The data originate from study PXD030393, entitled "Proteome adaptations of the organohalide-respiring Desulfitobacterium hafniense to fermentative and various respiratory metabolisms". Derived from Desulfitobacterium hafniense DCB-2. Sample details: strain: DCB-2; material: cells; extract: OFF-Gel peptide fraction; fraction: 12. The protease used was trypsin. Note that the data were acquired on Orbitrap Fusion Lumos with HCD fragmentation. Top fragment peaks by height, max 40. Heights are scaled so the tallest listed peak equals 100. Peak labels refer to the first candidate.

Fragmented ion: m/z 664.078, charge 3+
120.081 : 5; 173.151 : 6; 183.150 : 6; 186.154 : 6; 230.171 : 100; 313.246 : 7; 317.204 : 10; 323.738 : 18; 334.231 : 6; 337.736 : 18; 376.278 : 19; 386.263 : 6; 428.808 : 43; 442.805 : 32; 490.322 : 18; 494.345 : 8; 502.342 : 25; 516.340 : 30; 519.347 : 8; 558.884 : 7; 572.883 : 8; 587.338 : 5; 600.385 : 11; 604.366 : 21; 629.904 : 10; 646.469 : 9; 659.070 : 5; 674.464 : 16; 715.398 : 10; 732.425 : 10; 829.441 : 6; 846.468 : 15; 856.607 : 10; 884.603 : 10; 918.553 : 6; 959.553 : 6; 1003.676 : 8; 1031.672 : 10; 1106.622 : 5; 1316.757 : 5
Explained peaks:
376.278: y1
490.322: y2
604.366: y3
732.425: y4
846.468: y5
959.553: y6
1106.622: y7
1316.757: y9
317.204: b1
674.464: b2
337.736: b2++
386.263: b3++
884.603: b4
442.805: b4++
1031.672: b5
516.340: b5++
572.883: b6++
629.904: b7++
587.338: y3-NH3
715.398: y4-NH3
829.441: y5-NH3
646.469: a2
856.607: a4
1003.676: a5
120.081: Imm-F
230.171: whole tag
Putative peptide: (tmt)-SK(tmt)PIFLNQNNK(tmt)
Confidence in the match: 0.99
Lower-ranked matches: none found
Formula: C82[13C]12H155N20[15N]3O23 | Monoisotopic mass: 1989.1980 Da | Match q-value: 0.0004 | Protein match: Superfamily I DNA/RNA helicase (Dhaf_0634, B8FV53) | Residues: 500-510